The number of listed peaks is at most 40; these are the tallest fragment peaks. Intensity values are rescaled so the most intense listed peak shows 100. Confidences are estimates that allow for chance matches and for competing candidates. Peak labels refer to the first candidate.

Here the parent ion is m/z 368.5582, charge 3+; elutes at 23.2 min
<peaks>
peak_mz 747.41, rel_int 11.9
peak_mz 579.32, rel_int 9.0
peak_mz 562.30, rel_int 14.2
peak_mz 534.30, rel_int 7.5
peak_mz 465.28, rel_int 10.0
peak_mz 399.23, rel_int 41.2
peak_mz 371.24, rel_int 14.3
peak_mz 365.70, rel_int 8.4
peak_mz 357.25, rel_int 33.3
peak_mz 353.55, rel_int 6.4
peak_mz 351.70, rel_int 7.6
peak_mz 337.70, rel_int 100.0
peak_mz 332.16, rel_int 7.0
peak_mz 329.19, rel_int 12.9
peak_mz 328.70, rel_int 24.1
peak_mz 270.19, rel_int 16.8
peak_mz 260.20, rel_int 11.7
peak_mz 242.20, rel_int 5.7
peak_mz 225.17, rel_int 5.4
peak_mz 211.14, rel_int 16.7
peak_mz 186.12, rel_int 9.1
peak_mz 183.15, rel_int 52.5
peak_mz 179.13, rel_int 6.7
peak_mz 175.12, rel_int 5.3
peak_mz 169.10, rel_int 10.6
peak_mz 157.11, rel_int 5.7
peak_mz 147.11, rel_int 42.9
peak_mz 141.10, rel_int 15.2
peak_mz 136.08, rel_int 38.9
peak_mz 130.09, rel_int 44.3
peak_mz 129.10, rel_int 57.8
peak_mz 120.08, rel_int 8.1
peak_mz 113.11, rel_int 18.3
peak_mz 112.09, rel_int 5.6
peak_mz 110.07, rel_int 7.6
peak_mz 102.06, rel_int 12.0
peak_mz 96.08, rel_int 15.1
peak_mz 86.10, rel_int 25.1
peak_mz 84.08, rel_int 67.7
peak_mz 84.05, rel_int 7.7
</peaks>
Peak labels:
| m/z | ion |
|---|---|
| 84.05 | immonium E-H2O |
| 84.08 | immonium K-NH3 |
| 86.10 | immonium L/I |
| 102.06 | immonium E |
| 112.09 | immonium R-NH3 |
| 129.10 | y1-H2O |
| 130.09 | y1-NH3 |
| 136.08 | immonium Y |
| 147.11 | y1 |
| 179.13 | y3++ |
| 242.20 | a2 |
| 260.20 | y2 |
| 270.19 | b2 |
| 357.25 | y3 |
| 365.70 | b5-NH3++ |
| 371.24 | a3 |
| 399.23 | b3 |
| 534.30 | a4 |
| 562.30 | b4 |
| 747.41 | b5 |
Interpretation: RLEYK[Carbamidomethyl]PIK
Confidence in the match: good, 90%
Runners-up: none in contention
Modifications: carbamidomethylation on K5
Chemical formula: C51H86N14O13
Intensity explained: 58%
Protein: Pyruvate carboxylase, mitochondrial (PC, P11498)
Residues: 31-38
Organism: Homo sapiens
Order not fixed by the main ion series: R1-L2

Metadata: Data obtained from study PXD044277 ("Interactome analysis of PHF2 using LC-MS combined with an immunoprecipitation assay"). The specimen is from Homo sapiens. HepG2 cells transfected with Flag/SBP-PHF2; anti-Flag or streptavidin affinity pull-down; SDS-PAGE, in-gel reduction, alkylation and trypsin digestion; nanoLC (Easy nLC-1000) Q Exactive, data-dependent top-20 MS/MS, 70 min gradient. Conditions of this sample: strain: HepG2; material: cells; genotype: overexpression of Flag/SBP-tagged PHF2; extract: streptavidin affinity pull-down; treatment: bait: Flag/SBP-PHF2. The sample was digested using trypsin. Data were collected with HCD fragmentation on Q Exactive.